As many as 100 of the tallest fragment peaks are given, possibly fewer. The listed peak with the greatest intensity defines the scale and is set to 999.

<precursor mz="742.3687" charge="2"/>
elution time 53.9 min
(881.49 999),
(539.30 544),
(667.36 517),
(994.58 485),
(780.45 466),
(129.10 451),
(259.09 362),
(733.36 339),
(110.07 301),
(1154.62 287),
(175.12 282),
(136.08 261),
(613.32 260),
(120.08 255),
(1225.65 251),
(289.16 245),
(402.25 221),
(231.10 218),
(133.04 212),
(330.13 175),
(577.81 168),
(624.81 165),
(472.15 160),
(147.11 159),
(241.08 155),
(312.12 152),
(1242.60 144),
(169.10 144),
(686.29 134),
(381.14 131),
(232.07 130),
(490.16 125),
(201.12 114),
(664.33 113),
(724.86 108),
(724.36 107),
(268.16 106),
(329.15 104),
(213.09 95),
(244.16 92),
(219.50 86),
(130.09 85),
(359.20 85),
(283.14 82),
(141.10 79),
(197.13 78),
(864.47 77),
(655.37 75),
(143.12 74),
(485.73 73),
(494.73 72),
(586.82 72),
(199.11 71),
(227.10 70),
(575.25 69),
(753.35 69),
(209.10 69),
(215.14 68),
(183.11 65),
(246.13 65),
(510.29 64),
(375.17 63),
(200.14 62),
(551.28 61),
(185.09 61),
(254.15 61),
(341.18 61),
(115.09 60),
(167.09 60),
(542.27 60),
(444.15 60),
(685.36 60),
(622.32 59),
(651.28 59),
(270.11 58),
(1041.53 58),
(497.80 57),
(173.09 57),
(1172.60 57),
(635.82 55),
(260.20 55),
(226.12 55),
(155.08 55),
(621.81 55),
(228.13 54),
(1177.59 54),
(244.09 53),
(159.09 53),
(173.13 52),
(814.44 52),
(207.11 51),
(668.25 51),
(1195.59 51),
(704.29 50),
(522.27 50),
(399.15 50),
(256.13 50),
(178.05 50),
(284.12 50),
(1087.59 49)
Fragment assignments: y1 175.12; y2 289.16; y3 402.25; y4 539.30; y5 667.36; y6 780.45; y7 881.49; y8 994.58; y9 1154.62; y9²⁺ 577.81; y10 1225.65; y10²⁺ 613.32; b2 259.09; b3 330.13; b4 490.16; b6 704.29; y4-NH3 522.27; y7-NH3 864.47; b2-H2O 241.08; b3-H2O 312.12; b4-H2O 472.15; b6-H2O 686.29; a2 231.10; precursor-H2O²⁺ 733.36; internal LT-H2O 197.13; internal LN-CO 200.14; internal LT 215.14; internal LN 228.13; internal AC(+57.02) 232.07; internal C(+57.02)LT 375.17; imm. H 110.07; imm. C(cam) 133.04
Proposed peptides:
1) EEAC(+57.02)LTLQHLNR | 0.99
Modifications: carbamidomethylation on C4 | Elemental formula: C61H102N20O21S | Calculated monoisotopic mass: 1482.7249 Da | Error: -1.4 ppm | Bond coverage: 10 of 11 | Species: Homo sapiens | Order not fixed by the main ion series: none

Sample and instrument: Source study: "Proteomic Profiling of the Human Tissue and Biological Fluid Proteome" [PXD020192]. Species of origin: Homo sapiens. Recorded for this sample: material: frontal cortex; clinical group: normal. Cleaved with trypsin. Fragmentation was carried out by HCD, with Q Exactive HF as the instrument.